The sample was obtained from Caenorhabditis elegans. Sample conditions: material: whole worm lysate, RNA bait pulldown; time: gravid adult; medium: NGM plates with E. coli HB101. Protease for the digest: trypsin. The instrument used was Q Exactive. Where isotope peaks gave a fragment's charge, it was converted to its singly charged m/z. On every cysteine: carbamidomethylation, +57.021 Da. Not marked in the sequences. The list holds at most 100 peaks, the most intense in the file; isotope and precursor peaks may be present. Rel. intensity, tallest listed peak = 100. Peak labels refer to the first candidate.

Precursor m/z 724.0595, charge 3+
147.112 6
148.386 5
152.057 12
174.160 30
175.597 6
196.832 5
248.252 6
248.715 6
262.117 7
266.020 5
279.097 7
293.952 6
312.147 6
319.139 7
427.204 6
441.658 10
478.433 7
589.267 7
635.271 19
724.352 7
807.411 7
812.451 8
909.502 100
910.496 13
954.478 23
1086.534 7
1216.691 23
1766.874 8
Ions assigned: {"147.112": "y1", "807.411": "b15²⁺", "812.451": "y8", "909.502": "y9", "954.478": "b8", "1216.691": "y12"}
Matches:
1. KEPEEIEVPPLPPSAPDVVK (confidence 90%)
PTMs: none; Molecular formula: C99H160N22O32; Calculated mass: 2169.1569 Da; Precursor mass error: -0.1 ppm; Bonds covered: 5 of 19; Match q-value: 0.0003; Protein match: Poly(U)-binding-splicing factor rnp-6 (rnp-6, Q9N3S4); Precursor neutral mass: 2169.157 Da; Order not shown by the fragments: K1-V8, P9-L11, P13-A15, P16-V19